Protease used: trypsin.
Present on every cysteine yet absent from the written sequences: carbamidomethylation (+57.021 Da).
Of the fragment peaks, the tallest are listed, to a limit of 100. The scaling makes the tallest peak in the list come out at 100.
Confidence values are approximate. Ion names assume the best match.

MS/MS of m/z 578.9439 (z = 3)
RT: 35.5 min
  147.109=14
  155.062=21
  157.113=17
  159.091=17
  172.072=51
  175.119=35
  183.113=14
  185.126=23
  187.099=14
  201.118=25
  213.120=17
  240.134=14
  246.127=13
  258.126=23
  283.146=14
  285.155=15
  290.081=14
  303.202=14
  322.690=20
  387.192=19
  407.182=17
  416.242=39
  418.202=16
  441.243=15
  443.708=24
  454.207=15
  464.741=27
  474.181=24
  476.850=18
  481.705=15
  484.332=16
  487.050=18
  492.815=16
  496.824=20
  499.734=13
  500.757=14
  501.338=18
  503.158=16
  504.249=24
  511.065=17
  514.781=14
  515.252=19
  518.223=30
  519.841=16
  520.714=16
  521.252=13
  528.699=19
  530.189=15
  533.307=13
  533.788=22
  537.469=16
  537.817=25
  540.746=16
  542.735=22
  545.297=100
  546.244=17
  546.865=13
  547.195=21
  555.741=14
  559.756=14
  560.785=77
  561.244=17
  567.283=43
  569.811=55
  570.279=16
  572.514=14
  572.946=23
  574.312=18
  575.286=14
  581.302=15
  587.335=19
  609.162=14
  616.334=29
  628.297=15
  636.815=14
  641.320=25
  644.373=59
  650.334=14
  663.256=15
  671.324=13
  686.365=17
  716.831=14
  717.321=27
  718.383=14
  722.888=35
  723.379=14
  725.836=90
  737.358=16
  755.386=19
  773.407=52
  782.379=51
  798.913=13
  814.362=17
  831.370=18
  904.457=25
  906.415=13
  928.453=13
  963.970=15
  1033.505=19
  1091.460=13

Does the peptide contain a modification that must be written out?
Negative.

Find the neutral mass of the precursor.
1733.810 Da, where the mass equals 3 times (m/z − 1.00728).

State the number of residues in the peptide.
Residues: 14.

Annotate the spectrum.
y1 +R = 175.119, y4 +EQL = 545.297, y5 +V = 644.373, y5^2 = 322.690, y6 +E = 773.407, y7 +M = 904.457, y8 +E = 1033.505, y9^2 +K = 581.302, y11^2 +CE = 725.836, y12^2 +L = 782.379, b2 +GN = 172.072, b3 +L = 285.155, b7 = 831.370, b8^2 +M = 481.705, b9 +E = 1091.460, y10-H2O^2 = 636.815, y11-H2O^2 = 716.831, y11-NH3^2 = 717.321, b7-H2O^2 = 407.182, parent-H2O^3 = 572.946

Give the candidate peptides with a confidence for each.
GNLCEKEMEVEQLR
Match confidence: secure, 99%

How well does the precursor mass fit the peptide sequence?
The m/z should be 578.9432 in theory, so the error is +1.3 ppm.